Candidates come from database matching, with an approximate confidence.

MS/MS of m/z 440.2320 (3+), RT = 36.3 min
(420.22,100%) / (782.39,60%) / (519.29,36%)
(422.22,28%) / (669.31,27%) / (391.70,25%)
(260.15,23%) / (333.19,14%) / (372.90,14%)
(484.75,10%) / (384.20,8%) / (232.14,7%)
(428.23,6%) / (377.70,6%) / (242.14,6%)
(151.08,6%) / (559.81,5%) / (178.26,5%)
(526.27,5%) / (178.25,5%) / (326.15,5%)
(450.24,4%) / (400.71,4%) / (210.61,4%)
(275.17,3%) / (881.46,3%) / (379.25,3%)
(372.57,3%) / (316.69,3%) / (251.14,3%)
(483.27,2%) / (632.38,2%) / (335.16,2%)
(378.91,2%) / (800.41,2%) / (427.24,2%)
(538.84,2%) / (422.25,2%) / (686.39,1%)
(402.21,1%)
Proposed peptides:
1. EAWRSGLVSTGR (confidence 99%)
Modifications: none; Formula: C56H91N19O18; Mass error: -3.6 ppm; Backbone bonds with an ion: 6 of 11; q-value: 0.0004; Source protein: Protocadherin gamma-C3 (PCDHGC3, Q9UN70); Organism: Homo sapiens; Measured neutral mass: 1317.674 Da; Stretches of unproven order: E1-A2, W3-G6, G11-R12
Ions assigned:
| m/z | ion |
|---|---|
| 232.14 | y2 |
| 333.19 | y3 |
| 420.22 | y4 |
| 210.61 | y4^2 |
| 519.29 | y5 |
| 260.15 | y5^2 |
| 632.38 | y6 |
| 316.69 | y6^2 |
| 559.81 | y10^2 |
| 800.41 | b7 |
| 400.71 | b7^2 |
| 450.24 | b8^2 |
| 402.21 | y4-H2O |
| 251.14 | y5-H2O^2 |
| 669.31 | b6-H2O |
| 335.16 | b6-H2O^2 |
| 782.39 | b7-H2O |
| 391.70 | b7-H2O^2 |
| 881.46 | b8-H2O |
| 484.75 | b9-H2O^2 |

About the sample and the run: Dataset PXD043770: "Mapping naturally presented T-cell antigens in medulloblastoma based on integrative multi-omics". Sampled organism(s): Homo sapiens. Conditions of this sample: material: brain tumor tissue; clinical group: medulloblastoma; extract: HLA class I immunoprecipitation (W6/32). Peptides analyzed as is, no protease digest. The instrument was Orbitrap Fusion Lumos, and the fragmentation method was CID.